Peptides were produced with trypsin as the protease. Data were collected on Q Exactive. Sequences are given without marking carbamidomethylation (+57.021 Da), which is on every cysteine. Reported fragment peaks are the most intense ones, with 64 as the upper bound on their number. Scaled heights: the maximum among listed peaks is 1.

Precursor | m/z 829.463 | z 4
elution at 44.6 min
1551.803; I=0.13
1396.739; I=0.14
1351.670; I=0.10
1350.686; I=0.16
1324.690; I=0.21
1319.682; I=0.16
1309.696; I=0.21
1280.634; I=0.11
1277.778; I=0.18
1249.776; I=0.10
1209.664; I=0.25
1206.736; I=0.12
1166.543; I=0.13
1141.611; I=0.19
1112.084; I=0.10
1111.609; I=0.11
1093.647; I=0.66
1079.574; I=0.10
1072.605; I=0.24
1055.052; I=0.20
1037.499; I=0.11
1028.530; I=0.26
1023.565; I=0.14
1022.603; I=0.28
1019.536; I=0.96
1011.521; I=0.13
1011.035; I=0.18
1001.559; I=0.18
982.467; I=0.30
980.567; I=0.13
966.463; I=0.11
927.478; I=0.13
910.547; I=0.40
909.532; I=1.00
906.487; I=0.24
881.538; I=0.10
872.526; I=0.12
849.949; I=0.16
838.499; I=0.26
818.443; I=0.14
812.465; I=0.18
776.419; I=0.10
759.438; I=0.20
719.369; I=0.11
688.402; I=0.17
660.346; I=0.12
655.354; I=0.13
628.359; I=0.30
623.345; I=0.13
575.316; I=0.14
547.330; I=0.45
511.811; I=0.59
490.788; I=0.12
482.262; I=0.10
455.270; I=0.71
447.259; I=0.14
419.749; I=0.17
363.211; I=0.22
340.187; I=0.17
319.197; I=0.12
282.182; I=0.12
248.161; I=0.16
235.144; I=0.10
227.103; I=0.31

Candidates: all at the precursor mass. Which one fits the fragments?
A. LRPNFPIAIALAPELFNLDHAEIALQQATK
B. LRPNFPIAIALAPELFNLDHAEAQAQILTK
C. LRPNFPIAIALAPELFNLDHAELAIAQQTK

A, namely LRPNFPIAIALAPELFNLDHAEIALQQATK.

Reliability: 99%
What each peak is: 909.532 b8 | 1019.536 y18²⁺ | 455.270 b8²⁺ | 1093.647 b10 | 511.811 b9²⁺ | 547.330 b10²⁺ | 227.103 internal PE | 628.359 b5 | 1022.603 b9 | 838.499 b7 | 1209.664 y11 | 1072.605 y10 | 906.487 y16²⁺ | 363.211 b6²⁺ | 1324.690 y12 | 759.438 y7 | 1055.052 y19²⁺ | 1011.035 y18-NH3²⁺ | 1001.559 y9 | 1277.778 b12 | 340.187 internal PEL | 419.749 b7²⁺ | 688.402 y6 | 849.949 y15²⁺ | 248.161 y2 | 575.316 y5 | 447.259 y4 | 1551.803 y14 | 319.197 y3 | 872.526 y8 | 1206.736 b11 | 282.182 internal PIA | 1111.609 y20²⁺ | 776.419 y14²⁺ | 881.538 a8 | 1249.776 a12